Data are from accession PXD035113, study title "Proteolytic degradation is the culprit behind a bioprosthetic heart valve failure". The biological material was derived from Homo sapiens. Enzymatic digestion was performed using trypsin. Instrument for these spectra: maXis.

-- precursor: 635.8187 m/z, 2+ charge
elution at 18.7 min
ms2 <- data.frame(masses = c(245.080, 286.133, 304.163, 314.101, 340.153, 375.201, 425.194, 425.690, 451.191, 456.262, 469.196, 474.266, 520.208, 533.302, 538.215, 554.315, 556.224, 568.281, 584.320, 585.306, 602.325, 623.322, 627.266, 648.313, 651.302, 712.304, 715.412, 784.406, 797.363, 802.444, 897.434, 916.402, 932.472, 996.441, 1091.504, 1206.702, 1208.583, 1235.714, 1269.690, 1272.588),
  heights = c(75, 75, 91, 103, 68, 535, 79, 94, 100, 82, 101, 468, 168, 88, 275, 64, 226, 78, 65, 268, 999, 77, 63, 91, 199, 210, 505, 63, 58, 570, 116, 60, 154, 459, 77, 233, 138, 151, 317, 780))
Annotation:
304.163,y2
375.201,y3
474.266,y4
602.325,y5
715.412,y6
802.444,y7
340.153,b3
469.196,b4
556.224,b5
797.363,b7
456.262,y4-H2O
584.320,y5-H2O
585.306,y5-NH3
451.191,b4-H2O
538.215,b5-H2O
651.302,b6-H2O
245.080,internal DE
Best match: [Glu->pyro-Glu]-ELDESLQVAER (prob. 0.75)